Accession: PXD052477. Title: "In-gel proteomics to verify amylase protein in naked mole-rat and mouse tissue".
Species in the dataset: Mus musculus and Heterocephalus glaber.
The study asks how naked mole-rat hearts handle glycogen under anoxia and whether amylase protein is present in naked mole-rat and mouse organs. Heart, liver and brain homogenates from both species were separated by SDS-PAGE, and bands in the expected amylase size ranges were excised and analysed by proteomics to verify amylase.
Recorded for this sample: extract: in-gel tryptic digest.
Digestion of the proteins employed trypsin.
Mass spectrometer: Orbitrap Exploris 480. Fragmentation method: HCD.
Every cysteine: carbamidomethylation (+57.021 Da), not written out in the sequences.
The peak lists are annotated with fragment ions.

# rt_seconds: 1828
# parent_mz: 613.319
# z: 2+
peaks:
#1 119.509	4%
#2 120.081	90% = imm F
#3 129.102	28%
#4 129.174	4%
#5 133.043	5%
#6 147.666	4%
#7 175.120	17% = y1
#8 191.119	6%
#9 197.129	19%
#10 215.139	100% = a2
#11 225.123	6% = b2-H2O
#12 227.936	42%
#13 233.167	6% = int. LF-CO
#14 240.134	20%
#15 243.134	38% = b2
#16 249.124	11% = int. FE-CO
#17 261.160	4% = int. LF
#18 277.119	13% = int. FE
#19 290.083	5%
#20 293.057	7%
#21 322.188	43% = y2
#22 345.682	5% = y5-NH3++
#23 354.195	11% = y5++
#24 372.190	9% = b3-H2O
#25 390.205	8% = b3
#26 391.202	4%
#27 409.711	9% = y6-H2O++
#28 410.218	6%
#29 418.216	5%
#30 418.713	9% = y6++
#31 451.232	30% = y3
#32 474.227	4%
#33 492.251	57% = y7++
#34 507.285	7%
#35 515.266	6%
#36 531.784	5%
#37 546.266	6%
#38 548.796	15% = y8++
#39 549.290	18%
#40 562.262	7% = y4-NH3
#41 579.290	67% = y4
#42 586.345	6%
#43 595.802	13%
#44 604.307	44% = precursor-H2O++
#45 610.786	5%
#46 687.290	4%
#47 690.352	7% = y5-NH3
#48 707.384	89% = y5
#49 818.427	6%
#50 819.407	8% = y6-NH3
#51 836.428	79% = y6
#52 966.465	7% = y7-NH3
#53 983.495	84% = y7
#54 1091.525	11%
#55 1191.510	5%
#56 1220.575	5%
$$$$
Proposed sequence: ELFEKQEFR
Probability: 90%
Neutral mass: 1224.623 Da | Order not shown by the fragments: none